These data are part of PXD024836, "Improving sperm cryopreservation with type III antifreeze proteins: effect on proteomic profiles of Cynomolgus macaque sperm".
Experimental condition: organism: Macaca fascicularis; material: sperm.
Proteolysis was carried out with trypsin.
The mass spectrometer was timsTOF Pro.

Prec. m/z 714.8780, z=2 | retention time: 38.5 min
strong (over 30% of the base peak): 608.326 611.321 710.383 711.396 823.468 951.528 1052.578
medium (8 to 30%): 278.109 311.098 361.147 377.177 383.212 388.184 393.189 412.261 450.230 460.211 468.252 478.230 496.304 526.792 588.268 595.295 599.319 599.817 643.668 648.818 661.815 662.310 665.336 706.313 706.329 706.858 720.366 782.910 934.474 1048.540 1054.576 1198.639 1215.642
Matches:
1) VNYTQLVDLHAR [very high, 99%]
Modifications: none
Elemental formula: C63H101N19O19
Theoretical neutral mass: 1427.7521 Da
Matched intensity: 69%
Cleavages seen: 9 of 11
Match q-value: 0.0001
Precursor neutral mass: 1427.741 Da
Residues whose order the peaks leave open: H10-R12
Ions assigned: 278.109 (NY internal); 377.177 (b3); 383.212 (y3); 450.230 (a4); 460.211 (b4-H2O); 478.230 (b4); 496.304 (y4); 526.792 (y9 2+); 588.268 (b5-H2O); 599.319 (y10-H2O 2+); 599.817 (y10-NH3 2+); 608.326 (y10 2+); 611.321 (y5); 665.336 (y11 2+); 710.383 (y6); 823.468 (y7); 951.528 (y8); 1052.578 (y9); 1198.639 (y10-NH3); 1215.642 (y10)